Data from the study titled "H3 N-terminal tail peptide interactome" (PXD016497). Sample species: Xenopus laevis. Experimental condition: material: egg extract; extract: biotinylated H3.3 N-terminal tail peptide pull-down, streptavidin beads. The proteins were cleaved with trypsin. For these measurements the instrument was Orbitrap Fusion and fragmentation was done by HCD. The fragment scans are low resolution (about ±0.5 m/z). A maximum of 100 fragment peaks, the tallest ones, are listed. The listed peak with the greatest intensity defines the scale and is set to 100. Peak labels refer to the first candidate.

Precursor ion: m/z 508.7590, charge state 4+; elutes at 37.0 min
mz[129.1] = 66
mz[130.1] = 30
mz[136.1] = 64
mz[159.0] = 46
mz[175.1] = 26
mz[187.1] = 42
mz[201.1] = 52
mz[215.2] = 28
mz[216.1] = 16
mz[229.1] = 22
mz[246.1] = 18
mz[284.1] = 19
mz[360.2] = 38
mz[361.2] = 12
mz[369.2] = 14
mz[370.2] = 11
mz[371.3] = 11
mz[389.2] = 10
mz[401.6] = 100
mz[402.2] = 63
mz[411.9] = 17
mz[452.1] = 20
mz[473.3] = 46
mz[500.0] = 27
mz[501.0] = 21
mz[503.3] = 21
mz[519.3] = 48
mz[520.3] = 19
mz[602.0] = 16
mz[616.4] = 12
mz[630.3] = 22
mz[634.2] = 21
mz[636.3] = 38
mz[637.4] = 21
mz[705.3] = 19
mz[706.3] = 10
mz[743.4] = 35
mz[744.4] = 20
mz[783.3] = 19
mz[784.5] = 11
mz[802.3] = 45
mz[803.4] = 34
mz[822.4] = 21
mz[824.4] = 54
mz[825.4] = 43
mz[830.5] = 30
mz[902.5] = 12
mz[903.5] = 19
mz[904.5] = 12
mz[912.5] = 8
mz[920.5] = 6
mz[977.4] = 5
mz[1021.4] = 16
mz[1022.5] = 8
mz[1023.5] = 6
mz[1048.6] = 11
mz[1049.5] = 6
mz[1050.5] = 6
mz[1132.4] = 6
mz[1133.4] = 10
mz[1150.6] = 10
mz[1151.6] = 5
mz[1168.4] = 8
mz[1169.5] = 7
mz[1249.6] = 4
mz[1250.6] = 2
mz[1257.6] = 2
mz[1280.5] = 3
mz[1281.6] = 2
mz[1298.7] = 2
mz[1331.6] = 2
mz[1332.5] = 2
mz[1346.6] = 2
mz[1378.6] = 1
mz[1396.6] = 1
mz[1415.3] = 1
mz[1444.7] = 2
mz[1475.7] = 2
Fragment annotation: 136.1 (imm. Y) | 175.1 (y(1)) | 201.1 (a(2)) | 229.1 (b(2)) | 360.2 (y(3)) | 361.2 (y(3) M+1) | 473.3 (y(4)) | 602.0 (y(15)^3+) | 616.4 (b(11)-18^2+) | 636.3 (y(5)) | 637.4 (y(5) M+1) | 783.3 (y(6)) | 784.5 (y(6) M+1) | 824.4 (y(13)^2+) | 902.5 (y(15)^2+) | 912.5 (y(7)) | 920.5 (b(16)-18^2+) | 1249.6 (b(11)) | 1250.6 (b(11) M+1) | 1257.6 (y(10)) | 1396.6 (b(12))
Top hit: VEGVYARDETEFYLGKR
Assignment confidence: 99%
PTMs: none | Theoretical neutral mass: 2031.0062 Da | Bonds covered: 9 of 16 | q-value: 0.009 | Species: Xenopus laevis | Measured neutral mass: 2031.007 Da | Residues the ladder does not order: V1-E2, G3-V4, Y5-R7, D8-T10, G15-K16